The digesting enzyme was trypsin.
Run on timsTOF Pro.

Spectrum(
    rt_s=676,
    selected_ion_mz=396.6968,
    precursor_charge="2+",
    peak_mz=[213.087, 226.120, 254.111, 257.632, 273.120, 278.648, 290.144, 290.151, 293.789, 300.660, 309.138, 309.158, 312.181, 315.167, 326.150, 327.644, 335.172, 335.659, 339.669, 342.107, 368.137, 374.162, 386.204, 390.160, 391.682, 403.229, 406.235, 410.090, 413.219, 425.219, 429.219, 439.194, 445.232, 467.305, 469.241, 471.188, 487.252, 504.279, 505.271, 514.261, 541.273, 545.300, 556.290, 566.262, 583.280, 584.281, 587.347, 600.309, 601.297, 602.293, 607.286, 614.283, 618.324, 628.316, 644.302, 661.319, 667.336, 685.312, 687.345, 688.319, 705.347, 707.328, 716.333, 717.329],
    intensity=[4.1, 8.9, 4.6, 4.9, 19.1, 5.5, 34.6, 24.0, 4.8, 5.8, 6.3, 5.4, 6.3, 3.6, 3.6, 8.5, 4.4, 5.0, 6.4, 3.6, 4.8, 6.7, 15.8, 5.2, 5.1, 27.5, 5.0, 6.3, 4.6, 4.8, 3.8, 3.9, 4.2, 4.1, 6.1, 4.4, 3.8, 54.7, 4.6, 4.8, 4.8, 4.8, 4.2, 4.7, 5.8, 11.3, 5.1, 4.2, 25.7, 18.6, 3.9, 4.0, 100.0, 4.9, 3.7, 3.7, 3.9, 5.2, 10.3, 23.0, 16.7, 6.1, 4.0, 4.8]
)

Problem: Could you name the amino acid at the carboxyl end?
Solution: Arginine, R.

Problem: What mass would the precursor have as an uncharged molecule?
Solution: M = (m/z − 1.00728) × 2 = 791.379 Da.

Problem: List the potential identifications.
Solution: SSNTLDR
Conf.: confident, 99%

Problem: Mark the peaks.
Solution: 290.144 = y_2 | 403.229 = y_3 | 504.279 = y_4 | 618.324 = y_5 | 705.347 = y_6 | 390.160 = b_4 | 273.120 = y_2-NH3 | 386.204 = y_3-NH3 | 487.252 = y_4-NH3 | 600.309 = y_5-H2O | 601.297 = y_5-NH3 | 300.660 = y_5-H2O^2 | 687.345 = y_6-H2O | 688.319 = y_6-NH3

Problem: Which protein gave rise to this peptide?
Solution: Fructose-1,6-bisphosphatase (glpX, A0A0H3C840), residues 2 to 8.

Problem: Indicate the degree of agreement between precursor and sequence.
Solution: theoretical_mz=396.6959; error=+2.1 ppm.